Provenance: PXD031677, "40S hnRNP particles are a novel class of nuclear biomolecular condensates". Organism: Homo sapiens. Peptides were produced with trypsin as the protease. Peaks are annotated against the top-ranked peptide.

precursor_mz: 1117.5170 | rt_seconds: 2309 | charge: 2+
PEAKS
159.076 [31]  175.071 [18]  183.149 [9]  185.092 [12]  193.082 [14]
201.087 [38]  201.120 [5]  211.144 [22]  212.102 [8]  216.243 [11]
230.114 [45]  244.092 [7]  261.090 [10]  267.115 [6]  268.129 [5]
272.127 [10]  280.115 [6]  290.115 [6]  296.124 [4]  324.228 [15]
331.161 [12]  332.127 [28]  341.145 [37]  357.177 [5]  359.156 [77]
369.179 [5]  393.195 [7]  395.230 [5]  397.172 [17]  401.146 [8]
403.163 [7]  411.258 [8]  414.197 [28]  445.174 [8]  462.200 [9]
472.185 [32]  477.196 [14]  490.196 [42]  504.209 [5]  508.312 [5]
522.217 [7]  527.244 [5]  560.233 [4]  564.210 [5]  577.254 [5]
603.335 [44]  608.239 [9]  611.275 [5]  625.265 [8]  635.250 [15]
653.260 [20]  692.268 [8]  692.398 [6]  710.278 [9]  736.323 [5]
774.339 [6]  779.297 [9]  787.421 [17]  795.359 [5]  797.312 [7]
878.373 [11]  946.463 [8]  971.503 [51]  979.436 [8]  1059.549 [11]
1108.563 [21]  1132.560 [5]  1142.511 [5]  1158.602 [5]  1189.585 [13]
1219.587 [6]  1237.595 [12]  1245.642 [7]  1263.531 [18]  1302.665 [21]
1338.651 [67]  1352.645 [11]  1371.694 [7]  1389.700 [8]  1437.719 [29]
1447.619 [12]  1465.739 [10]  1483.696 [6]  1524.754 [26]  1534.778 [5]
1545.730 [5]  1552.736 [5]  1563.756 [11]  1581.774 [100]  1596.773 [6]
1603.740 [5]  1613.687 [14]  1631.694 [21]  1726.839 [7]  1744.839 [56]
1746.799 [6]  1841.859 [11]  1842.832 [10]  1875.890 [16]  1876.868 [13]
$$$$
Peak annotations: 193.082 (y2) | 280.115 (y3) | 393.195 (y4) | 603.335 (y6) | 787.421 (y8) | 971.503 (y10) | 1108.563 (y11) | 1237.595 (y12) | 1338.651 (y13) | 1437.719 (y14) | 1524.754 (y15) | 1581.774 (y16) | 1744.839 (y17) | 1875.890 (y18) | 159.076 (b2) | 230.114 (b3) | 359.156 (b4) | 490.196 (b5) | 653.260 (b6) | 710.278 (b7) | 797.312 (b8) | 1263.531 (b12) | 1447.619 (b14) | 1631.694 (b16) | 175.071 (y2-H2O) | 1219.587 (y12-H2O) | 1563.756 (y16-H2O) | 1726.839 (y17-H2O) | 212.102 (b3-H2O) | 341.145 (b4-H2O) | 472.185 (b5-H2O) | 635.250 (b6-H2O) | 692.268 (b7-H2O) | 779.297 (b8-H2O) | 878.373 (b9-H2O) | 1613.687 (b16-H2O) | 331.161 (a4) | 462.200 (a5) | 625.265 (a6) | 183.149 (int. PL-CO) | 185.092 (int. PS) | 201.087 (int. AE) | 211.144 (int. PL) | 261.090 (int. EM) | 324.228 (int. PLL) | 332.127 (int. AEM) | 369.179 (int. PSPS) | 395.230 (int. PSPL) | 403.163 (int. AAEM) | 411.258 (int. SPLL) | 508.312 (int. PSPLL)
Peptide: SAAEMYGSVTEHPSPSPLLSSS (99%)
Formula: C95H148N24O36S | Precursor error: -0.6 ppm | Backbone bonds with an ion: 16 of 21 | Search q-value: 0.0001 | Protein: Heterogeneous nuclear ribonucleoproteins C1/C2 (HNRNPC, P07910) | Location: 100-121 | Observed mass: 2233.019 Da | Order taken from the database: S1-A2, P13-S14, P15-S16, P17-L18